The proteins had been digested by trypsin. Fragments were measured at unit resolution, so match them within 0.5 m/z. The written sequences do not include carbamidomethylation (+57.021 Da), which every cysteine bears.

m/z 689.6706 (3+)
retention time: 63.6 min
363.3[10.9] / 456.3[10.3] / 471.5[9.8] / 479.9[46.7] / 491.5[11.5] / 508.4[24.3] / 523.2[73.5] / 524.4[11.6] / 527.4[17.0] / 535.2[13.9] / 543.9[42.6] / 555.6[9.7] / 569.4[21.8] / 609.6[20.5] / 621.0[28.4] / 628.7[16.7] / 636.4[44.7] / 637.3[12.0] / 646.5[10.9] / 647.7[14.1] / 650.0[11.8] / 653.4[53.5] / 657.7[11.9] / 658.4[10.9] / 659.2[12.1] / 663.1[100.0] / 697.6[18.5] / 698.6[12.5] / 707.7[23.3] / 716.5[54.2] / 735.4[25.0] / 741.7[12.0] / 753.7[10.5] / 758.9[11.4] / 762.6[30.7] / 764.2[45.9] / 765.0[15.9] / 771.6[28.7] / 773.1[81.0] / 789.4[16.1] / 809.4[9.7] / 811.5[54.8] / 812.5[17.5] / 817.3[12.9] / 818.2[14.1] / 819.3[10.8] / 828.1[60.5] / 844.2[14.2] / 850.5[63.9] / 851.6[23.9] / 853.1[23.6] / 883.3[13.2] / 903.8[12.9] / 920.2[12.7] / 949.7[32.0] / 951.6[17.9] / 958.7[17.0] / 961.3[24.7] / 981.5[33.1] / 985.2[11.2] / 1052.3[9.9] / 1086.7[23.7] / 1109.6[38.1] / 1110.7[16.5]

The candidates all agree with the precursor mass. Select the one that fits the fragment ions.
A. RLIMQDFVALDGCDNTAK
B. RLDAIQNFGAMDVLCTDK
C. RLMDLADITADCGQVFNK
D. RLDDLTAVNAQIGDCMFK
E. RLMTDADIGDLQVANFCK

Result: B, RLDAIQNFGAMDVLCTDK.

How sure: firm
Fragment assignments: y3 (363.3); b4 (456.3); b8++ (479.9); y8++ (491.5); b9++ (508.4); y4 (523.2); y4 isotope (524.4); b10++ (543.9); y10++ (555.6); b5 (569.4); b11++ (609.6); y11++ (628.7); y5 (636.4); y5 isotope (637.3); b13++ (716.5); y6 (735.4); b14-H2O++ (764.2); b14++ (773.1); b7 (811.5); b7 isotope (812.5); y7 (850.5); y7 isotope (851.6); b15++ (853.1); b16++ (903.8); b17++ (961.3); y8 (981.5); b10 (1086.7); y10 (1109.6); y10 isotope (1110.7)